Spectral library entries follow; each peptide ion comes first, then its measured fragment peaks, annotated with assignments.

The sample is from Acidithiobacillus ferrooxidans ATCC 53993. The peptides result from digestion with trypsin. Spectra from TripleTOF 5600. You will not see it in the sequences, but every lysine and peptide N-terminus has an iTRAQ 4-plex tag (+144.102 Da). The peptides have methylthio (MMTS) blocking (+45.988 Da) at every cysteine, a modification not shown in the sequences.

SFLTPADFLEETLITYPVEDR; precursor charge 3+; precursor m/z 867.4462
110.0705(229); 120.0799(403) "F immonium"
136.0759(130) "Y immonium"; 169.1281(151)
175.1188(151) "y1+"; 232.1400(142) "b1+"
284.1234(346) "int. PAD"; 290.1472(204) "y2+"
326.1696(181) "int. PVE"; 379.2143(353) "b2+"
431.1961(142) "int. PADF"; 464.2993(220) "a3+"
492.2907(671) "b3+"; 518.2816(128)
549.3262(244); 556.2910(160)
575.3296(645) "b4-H2O+"; 593.3415(800) "b4+"
598.2880(245) "y5-NH3+"; 615.3082(533) "y5+"
625.3180(164); 644.3364(139)
761.4335(163) "b6+"; 773.3889(166)
778.3765(449) "y6+"; 801.4323(154)
835.4044(139); 876.4595(999) "b7+"
879.4271(767) "y7+"; 889.4709(162)
948.4868(129); 992.5084(718) "y8+"
995.5455(123); 1023.5386(625) "b8+"
1105.5897(242) "y9+"; 1136.6273(250) "b9+"
1206.6377(201) "y10+"; 1265.6724(132) "b10+"
1335.6754(161) "y11+"; 1464.7318(132) "y12+"
Reliability: 99%

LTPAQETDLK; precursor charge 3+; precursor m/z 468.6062
101.0762(211); 110.0716(172)
145.1085(644); 175.1202(361)
253.0833(161); 258.1822(296)
273.1771(200); 280.1834(156)
283.1730(171); 291.2187(999) "y1+"
297.1408(166); 301.1901(194)
311.1122(156); 328.1295(136)
348.2362(173); 359.2346(444) "b2+"
363.2229(136); 372.2432(136)
381.1830(167); 402.2400(136)
404.3033(641) "y2+"; 437.2241(167)
438.2299(186); 445.2774(180)
455.2902(268); 457.2492(137)
474.2494(136); 480.2674(141)
487.3065(155); 499.3333(200)
508.2468(269); 517.3219(161)
519.3308(205) "y3+"; 527.3389(312) "b4+"
544.3479(122); 560.3149(147)
610.3117(122); 620.3763(161) "y4+"
655.3856(239) "b5+"; 791.4861(233)
Reliability: 99%

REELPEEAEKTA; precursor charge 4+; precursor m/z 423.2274
102.0549(206) "E immonium"; 120.0818(330)
145.1093(150) "intact tag"; 163.1209(188)
210.1250(248); 216.1408(271)
227.1072(180); 228.1783(240)
246.1625(308); 259.1361(159)
266.1652(180); 280.1537(514) "b3++"
291.2157(413); 299.1792(180)
317.1905(151); 356.1953(249)
367.1176(151); 388.2334(166)
402.2422(391); 416.2262(237)
417.2502(188); 430.2569(150) "b2+"
431.2381(150); 435.2711(476)
449.7456(232) "b6++"; 463.2949(244) "y3+"
514.2627(312) "b7++"; 531.2961(566) "a3+"
556.3112(189); 559.2941(999) "b3+"
592.3405(188) "y4+"; 599.3958(219)
629.3378(158); 644.3836(536) "a4+"
672.3670(536) "b4+"; 686.3576(150)
769.4305(418) "b5+"; 870.4814(248) "a6+"
898.4634(218) "b6+"; 1083.5728(151)
Reliability: 99%